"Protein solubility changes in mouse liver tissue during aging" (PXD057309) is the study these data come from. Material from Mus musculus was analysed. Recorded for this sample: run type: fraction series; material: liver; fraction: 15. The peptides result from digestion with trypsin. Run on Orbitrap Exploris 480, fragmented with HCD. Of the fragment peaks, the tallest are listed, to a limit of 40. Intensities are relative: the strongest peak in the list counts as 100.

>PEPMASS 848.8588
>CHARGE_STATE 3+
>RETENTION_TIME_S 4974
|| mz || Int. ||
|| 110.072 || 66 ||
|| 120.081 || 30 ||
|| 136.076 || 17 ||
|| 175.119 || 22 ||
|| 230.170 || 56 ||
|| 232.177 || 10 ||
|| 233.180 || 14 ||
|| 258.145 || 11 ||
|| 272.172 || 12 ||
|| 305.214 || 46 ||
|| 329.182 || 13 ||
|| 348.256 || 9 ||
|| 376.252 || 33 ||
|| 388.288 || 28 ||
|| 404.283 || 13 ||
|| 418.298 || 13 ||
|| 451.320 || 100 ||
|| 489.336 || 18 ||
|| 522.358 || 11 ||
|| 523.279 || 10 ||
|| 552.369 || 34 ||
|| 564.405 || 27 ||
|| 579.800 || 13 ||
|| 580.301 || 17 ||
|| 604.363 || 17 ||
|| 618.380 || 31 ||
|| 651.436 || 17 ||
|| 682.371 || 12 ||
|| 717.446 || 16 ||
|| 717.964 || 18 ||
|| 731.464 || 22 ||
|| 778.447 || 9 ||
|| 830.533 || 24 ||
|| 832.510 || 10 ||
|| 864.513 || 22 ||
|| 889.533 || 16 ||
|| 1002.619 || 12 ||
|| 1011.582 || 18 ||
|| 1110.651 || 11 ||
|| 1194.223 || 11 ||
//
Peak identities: 451.32 is y1, 564.41 is y2, 864.51 is y5, 1011.58 is y6, 1110.65 is y7, 376.25 is b1, 489.34 is b2, 618.38 is b3, 731.46 is b4, 832.51 is b5, 889.53 is b6, 1002.62 is b7, 717.96 is b8++, 348.26 is a1, 120.08 is imm(F), 305.21 is cleaved tag
Matches:
1. [+304.2071]-ALELTGLK[+304.2071]VFGNEIK[+304.2071] (99%)
Chemical formula: C99[13C]21H201N21[15N]6O31 | Explained intensity: 47% | Cleavages seen: 12 of 14 | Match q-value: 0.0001 | Protein match: Nucleolin (Ncl, P09405) | Protein positions: 365-379 | Neutral mass: 2543.555 Da